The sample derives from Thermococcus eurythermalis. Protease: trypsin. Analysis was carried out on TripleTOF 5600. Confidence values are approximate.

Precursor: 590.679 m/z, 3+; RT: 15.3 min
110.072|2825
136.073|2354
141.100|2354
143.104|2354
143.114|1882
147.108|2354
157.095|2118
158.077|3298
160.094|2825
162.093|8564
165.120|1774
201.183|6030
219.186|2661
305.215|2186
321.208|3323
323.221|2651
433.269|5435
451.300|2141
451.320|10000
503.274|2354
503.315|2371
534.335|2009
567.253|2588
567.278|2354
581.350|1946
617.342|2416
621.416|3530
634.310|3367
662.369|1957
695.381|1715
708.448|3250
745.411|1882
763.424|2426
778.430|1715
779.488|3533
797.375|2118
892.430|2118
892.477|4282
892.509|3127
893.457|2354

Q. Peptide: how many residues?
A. Residue count: 11.

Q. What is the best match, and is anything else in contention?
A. [iTRAQ8plex]-QTTQEVASGIK[iTRAQ8plex] (99%)

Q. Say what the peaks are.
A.
- y1, 451.320
- b1, 433.269
- b5, 892.477
- y5, 779.488
- y3, 621.416
- y4, 708.448
- b4, 763.424
- b3-H2O, 617.342
- intact tag, 305.215
- b2, 534.335
- b4-H2O, 745.411

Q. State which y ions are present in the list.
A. y1, y3, y4 and y5.